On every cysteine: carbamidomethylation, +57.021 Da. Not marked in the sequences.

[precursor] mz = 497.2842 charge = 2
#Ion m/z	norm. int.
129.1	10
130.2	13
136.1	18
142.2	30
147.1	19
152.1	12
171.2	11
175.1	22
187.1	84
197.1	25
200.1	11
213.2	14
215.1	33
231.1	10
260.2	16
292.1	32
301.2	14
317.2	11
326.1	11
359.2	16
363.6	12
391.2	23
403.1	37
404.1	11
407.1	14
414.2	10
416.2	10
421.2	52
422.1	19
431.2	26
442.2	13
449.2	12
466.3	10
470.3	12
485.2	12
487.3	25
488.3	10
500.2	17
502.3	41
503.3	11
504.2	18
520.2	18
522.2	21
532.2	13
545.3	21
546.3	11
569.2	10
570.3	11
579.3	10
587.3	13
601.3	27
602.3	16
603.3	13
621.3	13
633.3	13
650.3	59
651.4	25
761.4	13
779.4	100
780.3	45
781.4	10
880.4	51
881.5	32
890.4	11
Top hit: LTEYQVIK
ID confidence: confident, 99%
Precursor error: -0.4 ppm; Share of listed intensity explained: 44%; Cleavages seen: 7 of 7; Protein: protein O-GlcNAc transferase (Tery_2387, Q112G9); Measured neutral mass: 992.554 Da
Fragment assignments: 129.1 [y1-H2O]; 136.1 [Y immonium]; 147.1 [y1]; 187.1 [a2]; 197.1 [b2-H2O]; 215.1 [b2]; 260.2 [y2]; 359.2 [y3]; 470.3 [y4-NH3]; 487.3 [y4]; 633.3 [y5-NH3]; 650.3 [y5]; 651.4 [y5 isotope]; 761.4 [y6-H2O]; 779.4 [y6]; 780.3 [y6 isotope]; 880.4 [y7]; 881.5 [y7 isotope]

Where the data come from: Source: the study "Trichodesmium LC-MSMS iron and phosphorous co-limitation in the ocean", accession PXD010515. Biological source: Trichodesmium erythraeum IMS101. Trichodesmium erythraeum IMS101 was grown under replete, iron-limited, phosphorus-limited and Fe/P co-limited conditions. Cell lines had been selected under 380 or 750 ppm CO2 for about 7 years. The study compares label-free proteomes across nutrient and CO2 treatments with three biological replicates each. The digesting enzyme was trypsin. The data come from Orbitrap Fusion. MS2 resolution: low (0.5 m/z tolerance).